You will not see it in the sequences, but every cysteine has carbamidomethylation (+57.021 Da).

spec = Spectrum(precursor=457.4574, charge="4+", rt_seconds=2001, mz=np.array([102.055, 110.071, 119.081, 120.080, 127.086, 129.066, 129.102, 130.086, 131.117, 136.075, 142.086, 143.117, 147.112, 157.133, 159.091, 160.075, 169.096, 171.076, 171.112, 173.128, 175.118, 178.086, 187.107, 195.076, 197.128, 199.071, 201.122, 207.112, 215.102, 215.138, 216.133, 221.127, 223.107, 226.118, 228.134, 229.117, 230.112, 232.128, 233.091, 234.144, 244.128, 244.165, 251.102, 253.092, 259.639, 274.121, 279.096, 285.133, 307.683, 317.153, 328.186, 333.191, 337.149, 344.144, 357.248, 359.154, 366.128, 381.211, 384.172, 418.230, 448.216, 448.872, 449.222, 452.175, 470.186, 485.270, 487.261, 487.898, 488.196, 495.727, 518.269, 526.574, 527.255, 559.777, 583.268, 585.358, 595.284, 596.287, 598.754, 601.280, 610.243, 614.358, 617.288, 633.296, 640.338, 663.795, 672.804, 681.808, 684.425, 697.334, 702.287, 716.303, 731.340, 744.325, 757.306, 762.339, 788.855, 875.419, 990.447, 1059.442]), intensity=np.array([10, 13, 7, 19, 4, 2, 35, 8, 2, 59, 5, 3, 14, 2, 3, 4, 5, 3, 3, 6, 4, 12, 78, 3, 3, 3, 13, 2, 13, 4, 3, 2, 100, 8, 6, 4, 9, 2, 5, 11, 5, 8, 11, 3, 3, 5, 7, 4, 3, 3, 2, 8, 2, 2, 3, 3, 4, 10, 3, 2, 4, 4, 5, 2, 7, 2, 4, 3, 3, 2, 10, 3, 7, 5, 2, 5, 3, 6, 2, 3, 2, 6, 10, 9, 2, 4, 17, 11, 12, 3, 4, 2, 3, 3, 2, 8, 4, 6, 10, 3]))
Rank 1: SYDVEDKDLEDHFSK (prob. 99%)
Chemical formula: C79H115N19O31
Intensity explained: 69%
Bonds covered: 13 of 14
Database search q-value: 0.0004
Observed mass: 1825.800 Da
Specificity: one end was not made by the enzyme
Marked peaks: {"102.055": "imm E", "110.071": "imm H", "120.080": "imm F", "129.102": "y1-H2O", "130.086": "y1-NH3", "136.075": "imm Y", "147.112": "y1", "187.107": "int. DV-CO", "201.122": "int. VE-CO", "215.102": "int. DV", "216.133": "y2-H2O", "223.107": "a2", "229.117": "int. VE", "233.091": "b2-H2O", "234.144": "y2", "244.128": "int. DK", "251.102": "b2", "253.092": "int. DH", "259.639": "y4++", "279.096": "int. YD", "285.133": "int. HF", "317.153": "y5++", "344.144": "int. DVE", "359.154": "int. DKD", "366.128": "b3", "381.211": "y3", "487.898": "y12+++", "488.196": "int. EDKD", "495.727": "y8++", "518.269": "y4", "559.777": "y9++", "617.288": "y10++", "633.296": "y5", "672.804": "y11-H2O++", "681.808": "y11++", "731.340": "y12++", "744.325": "y6-H2O", "762.339": "y6", "788.855": "y13++", "875.419": "y7", "990.447": "y8"}

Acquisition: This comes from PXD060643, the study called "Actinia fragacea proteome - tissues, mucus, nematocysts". Species: Actinia fragacea. The sample: extract: SDT buffer protein extract, trypsin digest. Protein cleavage by trypsin. Analysis was carried out on Q Exactive HF.